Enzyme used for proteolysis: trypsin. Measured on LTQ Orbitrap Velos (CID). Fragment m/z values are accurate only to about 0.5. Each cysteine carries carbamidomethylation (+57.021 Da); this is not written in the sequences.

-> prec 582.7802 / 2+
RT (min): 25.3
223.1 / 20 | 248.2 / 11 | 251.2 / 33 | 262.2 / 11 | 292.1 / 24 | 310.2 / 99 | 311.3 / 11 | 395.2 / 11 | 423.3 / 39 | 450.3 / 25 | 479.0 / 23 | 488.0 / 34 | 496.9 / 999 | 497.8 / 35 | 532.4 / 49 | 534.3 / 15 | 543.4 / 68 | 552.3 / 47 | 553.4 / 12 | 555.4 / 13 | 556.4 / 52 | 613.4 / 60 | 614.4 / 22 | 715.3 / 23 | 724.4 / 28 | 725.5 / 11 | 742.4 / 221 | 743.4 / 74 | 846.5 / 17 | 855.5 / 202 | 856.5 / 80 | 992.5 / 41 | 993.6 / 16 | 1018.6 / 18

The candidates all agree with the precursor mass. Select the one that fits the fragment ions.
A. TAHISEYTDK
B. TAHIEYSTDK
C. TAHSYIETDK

The answer is B. b and y ions matched: 9 for A, 13 for B and 7 for C.

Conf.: confident
Fragment annotation:
  262.2 y2
  292.1 b3-H2O
  310.2 b3
  423.3 b4
  450.3 y4
  488.0 y8-H2O++
  496.9 y8++
  532.4 y9++
  534.3 b5-H2O
  552.3 b5
  553.4 b5 M+1
  613.4 y5
  614.4 y5 M+1
  715.3 b6
  724.4 y6-H2O
  742.4 y6
  743.4 y6 M+1
  855.5 y7
  856.5 y7 M+1
  992.5 y8
  993.6 y8 M+1